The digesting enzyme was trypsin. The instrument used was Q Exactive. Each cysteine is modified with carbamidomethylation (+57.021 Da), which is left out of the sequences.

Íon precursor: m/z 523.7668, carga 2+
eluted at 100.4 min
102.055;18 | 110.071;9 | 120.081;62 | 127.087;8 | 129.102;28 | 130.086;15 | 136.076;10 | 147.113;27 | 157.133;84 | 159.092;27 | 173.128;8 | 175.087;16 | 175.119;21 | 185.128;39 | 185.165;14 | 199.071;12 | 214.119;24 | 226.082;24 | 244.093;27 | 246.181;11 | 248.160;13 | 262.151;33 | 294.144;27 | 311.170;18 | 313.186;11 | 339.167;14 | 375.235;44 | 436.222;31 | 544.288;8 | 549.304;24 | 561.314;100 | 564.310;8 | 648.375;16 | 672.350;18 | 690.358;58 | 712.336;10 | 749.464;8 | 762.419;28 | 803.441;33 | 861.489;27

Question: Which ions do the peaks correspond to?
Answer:
102.055 a1
159.092 W immonium
175.119 y1
226.082 b2-H2O
244.093 b2
262.151 y2
339.167 b3-H2O
375.235 y3
544.288 y4-NH3
561.314 y4
672.350 y5-H2O
690.358 y5
803.441 y6

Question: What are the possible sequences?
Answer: ENLEWLSR (0.99)

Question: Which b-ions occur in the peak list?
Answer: b2.

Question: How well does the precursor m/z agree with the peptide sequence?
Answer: Referenced to the computed m/z of 523.7669, the error is -0.2 ppm.

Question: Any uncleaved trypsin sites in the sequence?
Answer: None were missed.